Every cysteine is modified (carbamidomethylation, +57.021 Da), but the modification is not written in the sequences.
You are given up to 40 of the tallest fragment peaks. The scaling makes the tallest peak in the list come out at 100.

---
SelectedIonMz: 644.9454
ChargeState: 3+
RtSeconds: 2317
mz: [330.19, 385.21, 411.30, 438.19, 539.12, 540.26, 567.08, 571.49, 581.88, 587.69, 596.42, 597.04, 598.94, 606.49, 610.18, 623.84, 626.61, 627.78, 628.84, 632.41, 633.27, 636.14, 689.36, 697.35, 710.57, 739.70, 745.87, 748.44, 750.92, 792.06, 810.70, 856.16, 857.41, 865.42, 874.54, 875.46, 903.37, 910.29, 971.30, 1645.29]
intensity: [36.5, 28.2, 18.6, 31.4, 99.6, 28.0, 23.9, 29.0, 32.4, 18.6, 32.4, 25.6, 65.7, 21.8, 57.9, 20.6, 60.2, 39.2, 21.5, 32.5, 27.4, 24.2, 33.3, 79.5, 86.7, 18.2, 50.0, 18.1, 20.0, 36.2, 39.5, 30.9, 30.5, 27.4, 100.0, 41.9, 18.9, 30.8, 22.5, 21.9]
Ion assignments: 438.19 -> y3, 539.12 -> y4, 610.18 -> y5, 856.16 -> y7, 971.30 -> y8, 710.57 -> y11^2+, 745.87 -> y12^2+, 810.70 -> y13^2+, 874.54 -> y14^2+, 910.29 -> y15^2+, 597.04 -> b10^2+, 748.44 -> b13^2+, 587.69 -> b10-H2O^2+, 739.70 -> b13-NH3^2+ or b13-H2O^2+, 540.26 -> y4 M+1
Best hit: LAEQ(deam)AERYDDMATCMK
How sure: 60%
Other candidates: LAEQAERYDDMATCMK at M+1 (prob. 35%)
Deamidation and a 13C precursor both add about 1 Da.
Precursor neutral mass: 1931.814 Da

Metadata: Source organism: Mus musculus. Sample conditions: run type: fraction series; material: testis; extract: phosphopeptides, SCX-IMAC enrichment; fraction: 1. Cleavage enzyme: trypsin. Acquired on LTQ Orbitrap with CID. Expect fragment mass errors of up to 0.5 m/z.